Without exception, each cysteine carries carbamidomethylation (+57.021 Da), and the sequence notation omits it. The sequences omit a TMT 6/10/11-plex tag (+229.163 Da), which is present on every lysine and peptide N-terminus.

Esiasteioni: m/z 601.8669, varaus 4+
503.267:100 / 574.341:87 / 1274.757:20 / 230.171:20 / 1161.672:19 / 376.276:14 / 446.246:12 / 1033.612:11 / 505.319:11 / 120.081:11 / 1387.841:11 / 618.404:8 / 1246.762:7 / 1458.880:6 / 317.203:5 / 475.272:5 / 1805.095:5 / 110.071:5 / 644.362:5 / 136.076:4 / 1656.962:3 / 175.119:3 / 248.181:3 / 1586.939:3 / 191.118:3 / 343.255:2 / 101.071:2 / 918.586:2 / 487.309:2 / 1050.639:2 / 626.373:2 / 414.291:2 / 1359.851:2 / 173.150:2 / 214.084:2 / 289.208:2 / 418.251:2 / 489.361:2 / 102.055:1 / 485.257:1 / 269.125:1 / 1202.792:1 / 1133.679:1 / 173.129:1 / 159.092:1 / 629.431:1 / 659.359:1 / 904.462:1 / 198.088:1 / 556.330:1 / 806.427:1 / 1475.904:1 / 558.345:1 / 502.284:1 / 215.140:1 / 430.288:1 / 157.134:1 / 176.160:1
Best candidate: LSMKDQLIAQSLLEK, probability 99%
Chemical formula: C99[13C]12H193N22[15N]3O30S
Error: +0.2 ppm
Matched intensity: 34%
Backbone bonds with an ion: 12 of 14
Species: Homo sapiens
Neutral mass: 2403.438 Da
Interpreted peaks:
  1274.757 b7
  230.171 cleaved tag
  1161.672 b6
  376.276 y1
  1033.612 b5
  505.319 y2
  1387.841 b8
  618.404 y3
  1246.762 a7
  1458.880 b9
  1586.939 b10
  343.255 b1
  101.071 immonium Q
  918.586 b4
  487.309 y2-H2O
  1359.851 a8
  102.055 immonium E
  1133.679 a6
  430.288 b2

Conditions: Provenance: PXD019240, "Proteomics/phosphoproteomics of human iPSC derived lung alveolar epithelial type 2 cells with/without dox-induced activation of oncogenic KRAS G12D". The sample was sourced from Homo sapiens. The sample: strain: iPSC line with NKX2-1 GFP and SFTPC tdTomato reporters; material: iPSC-derived alveolar epithelial type 2 cells; genotype: doxycycline-inducible KRAS G12D in AAVS1; extract: whole proteome; tmt mix: doxycycline vs vehicle. Digestion protease: trypsin. What were the spectra measured on? Q Exactive HF-X. Charge deconvolution was applied to those fragments whose charge was readable.